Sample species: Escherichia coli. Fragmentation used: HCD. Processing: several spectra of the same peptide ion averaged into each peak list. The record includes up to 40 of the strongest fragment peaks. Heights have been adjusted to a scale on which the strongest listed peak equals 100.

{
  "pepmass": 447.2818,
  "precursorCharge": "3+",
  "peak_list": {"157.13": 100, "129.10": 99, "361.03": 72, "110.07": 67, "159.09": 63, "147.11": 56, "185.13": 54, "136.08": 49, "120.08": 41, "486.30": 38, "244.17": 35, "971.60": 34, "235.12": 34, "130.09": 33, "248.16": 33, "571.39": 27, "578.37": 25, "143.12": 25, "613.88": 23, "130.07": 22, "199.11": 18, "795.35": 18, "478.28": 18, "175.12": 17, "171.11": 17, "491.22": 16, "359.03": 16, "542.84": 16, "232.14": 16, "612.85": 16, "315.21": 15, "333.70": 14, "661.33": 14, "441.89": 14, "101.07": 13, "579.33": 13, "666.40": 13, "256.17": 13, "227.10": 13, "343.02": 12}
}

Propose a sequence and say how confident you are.
LAAISGQKPLITK (99%)

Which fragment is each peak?
101.07 imm. Q, 129.10 y1-H2O, 130.09 y1-NH3, 147.11 y1, 157.13 a2, 185.13 b2, 248.16 y2, 256.17 b3, 486.30 y9^2, 542.84 y10^2, 571.39 y5, 578.37 y11^2, 613.88 y12^2, 971.60 y9

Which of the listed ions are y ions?
y1, y2, y5, y9, y10, y11 and y12.